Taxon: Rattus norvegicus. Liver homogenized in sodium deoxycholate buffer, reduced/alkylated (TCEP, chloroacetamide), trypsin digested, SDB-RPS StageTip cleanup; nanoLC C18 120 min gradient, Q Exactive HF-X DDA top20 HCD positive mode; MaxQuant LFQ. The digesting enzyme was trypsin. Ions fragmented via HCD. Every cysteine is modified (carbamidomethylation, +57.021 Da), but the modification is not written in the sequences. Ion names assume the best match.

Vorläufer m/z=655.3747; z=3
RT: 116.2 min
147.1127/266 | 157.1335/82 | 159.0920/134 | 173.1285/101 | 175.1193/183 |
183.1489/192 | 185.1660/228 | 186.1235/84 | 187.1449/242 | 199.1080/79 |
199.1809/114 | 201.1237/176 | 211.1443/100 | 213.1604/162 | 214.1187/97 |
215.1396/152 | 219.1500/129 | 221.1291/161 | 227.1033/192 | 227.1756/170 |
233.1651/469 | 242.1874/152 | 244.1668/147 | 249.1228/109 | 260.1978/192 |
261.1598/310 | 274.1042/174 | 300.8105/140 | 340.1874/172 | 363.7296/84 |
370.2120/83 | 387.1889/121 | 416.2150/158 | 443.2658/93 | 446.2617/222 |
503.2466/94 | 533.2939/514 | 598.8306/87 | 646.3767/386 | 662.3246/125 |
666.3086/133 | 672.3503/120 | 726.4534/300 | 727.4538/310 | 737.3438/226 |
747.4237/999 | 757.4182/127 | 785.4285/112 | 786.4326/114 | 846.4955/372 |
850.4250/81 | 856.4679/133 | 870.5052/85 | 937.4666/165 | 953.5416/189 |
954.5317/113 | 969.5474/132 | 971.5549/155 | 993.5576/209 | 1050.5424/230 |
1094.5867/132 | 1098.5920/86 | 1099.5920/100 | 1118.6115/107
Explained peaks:
ion	m/z
y1	147.1127
y2	260.1978
y4	446.2617
y5	533.2939
y6	646.3767
y7	747.4237
y8	846.4955
y9	993.5576
b2	242.1874
b7	757.4182
b8	870.5052
b9	971.5549
b10	1118.6115
b4-H2O^2+	219.1500
b7-H2O^2+	370.2120
b9-H2O	953.5416
b9-NH3	954.5317
internal SGE	274.1042
internal LSGE	387.1889
First choice: IKNVNSTLTFVTLSGELK, 0.99
Molecular formula: C88H150N22O28 | Calculated monoisotopic mass: 1963.0990 Da | Error: +1.7 ppm | Bonds covered: 11 of 17 | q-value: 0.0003
Further peaks fit a co-eluting peptide: FILSIAYSPDGK (2+), giving b2 261.1598, y4 416.2150, y5 503.2466, y6 666.3086, y7 737.3438, y9 937.4666, y10 1050.5424